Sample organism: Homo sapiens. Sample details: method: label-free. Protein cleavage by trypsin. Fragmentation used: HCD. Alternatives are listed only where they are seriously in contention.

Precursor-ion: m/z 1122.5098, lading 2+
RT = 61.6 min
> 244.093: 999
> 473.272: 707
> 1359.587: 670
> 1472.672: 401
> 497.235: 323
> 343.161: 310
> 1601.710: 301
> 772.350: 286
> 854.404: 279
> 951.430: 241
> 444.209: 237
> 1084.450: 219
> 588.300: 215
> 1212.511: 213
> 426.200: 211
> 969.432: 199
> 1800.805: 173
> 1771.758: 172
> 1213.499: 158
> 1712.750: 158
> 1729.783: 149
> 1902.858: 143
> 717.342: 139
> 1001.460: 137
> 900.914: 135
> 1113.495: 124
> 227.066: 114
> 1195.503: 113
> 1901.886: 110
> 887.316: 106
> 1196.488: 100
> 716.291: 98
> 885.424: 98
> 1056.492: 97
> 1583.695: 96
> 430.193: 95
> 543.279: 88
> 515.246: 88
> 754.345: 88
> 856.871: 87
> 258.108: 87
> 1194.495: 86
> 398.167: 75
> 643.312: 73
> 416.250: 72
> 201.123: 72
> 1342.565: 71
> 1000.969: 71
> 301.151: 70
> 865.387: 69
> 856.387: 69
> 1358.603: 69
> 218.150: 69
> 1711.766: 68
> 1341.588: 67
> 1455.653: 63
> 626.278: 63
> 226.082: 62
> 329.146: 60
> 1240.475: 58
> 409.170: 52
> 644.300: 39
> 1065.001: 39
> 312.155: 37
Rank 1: DQVTAQEIFQDN[+0.9840]HEDGPTAK
How sure: 99%
Monoisotopic mass: 2242.9978 Da
Precursor mass error: +3.2 ppm
Matched intensity: 88%
Protein match: X-ray repair cross-complementing protein 5 (XRCC5, P13010)
Stretches of unproven order: P17-T18, A19-K20
Fragment ions:
  218.150 y2
  416.250 y4
  473.272 y5
  588.300 y6
  717.342 y7
  854.404 y8
  969.432 y9
  1084.450 y10
  1212.511 y11
  1359.587 y12
  1472.672 y13
  1601.710 y14
  1729.783 y15
  865.387 y15++
  1800.805 y16
  900.914 y16++
  951.430 y17++
  1000.969 y18++
  1065.001 y19++
  244.093 b2
  343.161 b3
  444.209 b4
  515.246 b5
  643.312 b6
  772.350 b7
  885.424 b8
  1771.758 b15
  201.123 y2-NH3
  1194.495 y11-H2O
  1195.503 y11-NH3
  1341.588 y12-H2O
  1342.565 y12-NH3
  1455.653 y13-NH3
  1583.695 y14-H2O
  1711.766 y15-H2O
  1712.750 y15-NH3
  856.387 y15-H2O++
  856.871 y15-NH3++
  1056.492 y19-NH3++
  226.082 b2-H2O
  227.066 b2-NH3
  426.200 b4-H2O
  497.235 b5-H2O
  626.278 b6-NH3
  754.345 b7-H2O
  1113.495 prec-H2O++
  258.108 internal-QE
  301.151 internal-TAQ
  329.146 internal-AQE
  430.193 internal-TAQE